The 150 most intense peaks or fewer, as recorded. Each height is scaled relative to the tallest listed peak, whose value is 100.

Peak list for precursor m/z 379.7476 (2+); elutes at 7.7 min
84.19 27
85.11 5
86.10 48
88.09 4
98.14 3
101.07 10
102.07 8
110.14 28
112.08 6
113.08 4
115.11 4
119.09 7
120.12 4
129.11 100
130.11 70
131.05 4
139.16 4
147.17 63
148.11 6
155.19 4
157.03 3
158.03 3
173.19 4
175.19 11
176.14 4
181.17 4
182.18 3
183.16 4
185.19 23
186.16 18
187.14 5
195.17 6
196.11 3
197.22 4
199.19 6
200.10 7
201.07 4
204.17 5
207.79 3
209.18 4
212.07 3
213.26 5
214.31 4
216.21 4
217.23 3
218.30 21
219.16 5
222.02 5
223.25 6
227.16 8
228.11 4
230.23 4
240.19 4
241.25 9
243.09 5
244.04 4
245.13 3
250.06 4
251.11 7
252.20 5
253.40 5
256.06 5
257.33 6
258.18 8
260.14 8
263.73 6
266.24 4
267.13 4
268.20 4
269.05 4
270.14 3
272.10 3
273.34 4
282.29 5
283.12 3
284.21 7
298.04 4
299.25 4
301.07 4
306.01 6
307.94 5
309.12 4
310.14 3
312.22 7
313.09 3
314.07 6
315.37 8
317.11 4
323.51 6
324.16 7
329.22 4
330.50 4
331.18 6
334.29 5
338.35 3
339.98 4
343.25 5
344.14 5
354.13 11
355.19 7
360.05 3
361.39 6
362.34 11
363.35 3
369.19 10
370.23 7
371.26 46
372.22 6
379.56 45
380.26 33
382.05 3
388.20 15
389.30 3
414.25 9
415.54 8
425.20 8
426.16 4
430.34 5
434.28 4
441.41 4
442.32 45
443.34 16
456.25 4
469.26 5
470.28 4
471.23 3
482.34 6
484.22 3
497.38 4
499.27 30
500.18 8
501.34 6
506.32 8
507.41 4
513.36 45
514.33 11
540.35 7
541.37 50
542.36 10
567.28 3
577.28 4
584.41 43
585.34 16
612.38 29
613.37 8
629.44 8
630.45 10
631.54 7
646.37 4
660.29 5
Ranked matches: {"TRLAVAK": "good"}
Modifications: none
Backbone bonds with an ion: 5 of 6
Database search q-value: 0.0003
Source protein: Mitochondrial adenyl nucleotide antiporter SLC25A24 (Slc25a24, Q8BMD8)
Precursor neutral mass: 757.481 Da
Identified fragments: 86.10: immonium L/I, 129.11: y1-H2O, 147.17: y1, 218.30: y2, 230.23: a2, 240.19: b2-H2O, 241.25: b2-NH3, 258.18: b2, 343.25: a3, 388.20: y4, 389.30: y4 iso1, 425.20: b4-NH3, 442.32: b4, 443.34: b4 iso1, 541.37: b5, 542.36: b5 iso1, 612.38: b6, 613.37: b6 iso1

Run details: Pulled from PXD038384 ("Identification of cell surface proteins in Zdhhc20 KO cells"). Species: Mus musculus. Experimental condition: material: pancreatic cancer cells; genotype: wild type (parental); extract: cell surface biotinylation enrichment. The proteins had been digested by trypsin. The peptide ions were fragmented by HCD; the mass spectrometer was Orbitrap Fusion Lumos. Fragment masses are of low resolution, good to about 0.5 m/z.